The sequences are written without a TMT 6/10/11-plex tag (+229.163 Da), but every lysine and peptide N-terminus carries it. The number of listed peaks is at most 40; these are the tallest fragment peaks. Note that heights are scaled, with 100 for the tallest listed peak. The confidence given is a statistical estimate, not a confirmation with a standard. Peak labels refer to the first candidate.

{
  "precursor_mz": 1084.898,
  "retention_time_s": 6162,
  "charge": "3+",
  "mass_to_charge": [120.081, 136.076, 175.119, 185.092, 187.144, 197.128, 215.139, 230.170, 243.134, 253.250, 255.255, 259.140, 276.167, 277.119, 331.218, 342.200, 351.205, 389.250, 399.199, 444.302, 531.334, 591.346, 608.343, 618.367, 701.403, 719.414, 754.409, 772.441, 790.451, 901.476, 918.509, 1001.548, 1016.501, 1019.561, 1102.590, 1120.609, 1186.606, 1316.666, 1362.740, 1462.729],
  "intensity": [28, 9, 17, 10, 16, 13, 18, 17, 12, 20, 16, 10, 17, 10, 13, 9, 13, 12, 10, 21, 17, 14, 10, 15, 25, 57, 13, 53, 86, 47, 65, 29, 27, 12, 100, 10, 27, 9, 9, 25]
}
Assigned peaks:
175.12 → y1
276.17 → y2
389.25 → y3
591.35 → y5
754.41 → y6
901.48 → y7
1016.50 → y8
1186.61 → y10
1462.73 → y12
331.22 → b1
444.30 → b2
531.33 → b3
618.37 → b4
719.41 → b5
790.45 → b6
918.51 → b7
1019.56 → b8
1120.61 → b9
1362.74 → b11
259.14 → y2-NH3
701.40 → b5-H2O
772.44 → b6-H2O
1001.55 → b8-H2O
1102.59 → b9-H2O
187.14 → int TI-CO
197.13 → int TI-H2O
215.14 → int TI
243.13 → int IE
277.12 → int FE
120.08 → imm F
136.08 → imm Y
230.17 → tag ion
Best hit: TLSSTAQTTIEIDSLFEGIDFYTTITR, 99%
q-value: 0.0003
Source protein: Heat shock cognate 70 kDa protein 2 (KIW84_075943, A0A9D4VXS2)
Location: 279-305
Observed mass: 3251.672 Da
Order not shown by the fragments: I10-E11, I12-L15, F16-E17, G18-I19

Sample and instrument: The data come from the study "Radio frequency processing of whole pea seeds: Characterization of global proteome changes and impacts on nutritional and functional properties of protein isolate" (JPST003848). The material is from Lathyrus oleraceus subsp. oleraceus. Sample conditions: material: seed protein isolate. Proteins were cut into peptides with trypsin. Instrument for these spectra: Q Exactive.